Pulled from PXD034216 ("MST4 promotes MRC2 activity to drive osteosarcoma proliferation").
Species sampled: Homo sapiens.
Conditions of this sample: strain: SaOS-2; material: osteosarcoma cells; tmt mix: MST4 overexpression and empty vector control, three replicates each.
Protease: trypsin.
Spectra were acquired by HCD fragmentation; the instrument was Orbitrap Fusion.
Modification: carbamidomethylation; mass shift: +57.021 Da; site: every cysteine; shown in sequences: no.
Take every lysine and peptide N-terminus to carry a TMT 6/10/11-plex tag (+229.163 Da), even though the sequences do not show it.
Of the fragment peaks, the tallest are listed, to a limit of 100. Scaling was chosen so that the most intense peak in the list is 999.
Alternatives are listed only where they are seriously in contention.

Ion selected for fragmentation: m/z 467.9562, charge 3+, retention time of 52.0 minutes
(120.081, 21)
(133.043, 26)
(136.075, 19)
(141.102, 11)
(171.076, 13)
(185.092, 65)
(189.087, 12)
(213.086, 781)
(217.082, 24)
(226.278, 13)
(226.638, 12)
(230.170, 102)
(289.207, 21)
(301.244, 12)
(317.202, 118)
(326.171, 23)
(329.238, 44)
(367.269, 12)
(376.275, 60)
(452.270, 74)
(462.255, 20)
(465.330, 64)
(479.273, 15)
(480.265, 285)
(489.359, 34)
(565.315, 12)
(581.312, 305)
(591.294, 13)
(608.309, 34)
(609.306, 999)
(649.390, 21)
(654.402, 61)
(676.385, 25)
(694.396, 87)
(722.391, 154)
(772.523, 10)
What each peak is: y1 +K = 376.28, y2 +L = 489.36, y3 +C = 649.39, b1 +V = 329.24, b4 +PLD = 654.40, a1 = 301.24, C(cam) immonium = 133.04, intact tag = 230.17
Proposed peptide: VPLDVCLK (highly likely, 90%)
Precursor mass error: +0.0 ppm
Explained intensity: 10%
Bonds covered: 5 of 7
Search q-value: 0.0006
Stretches of unproven order: P2-D4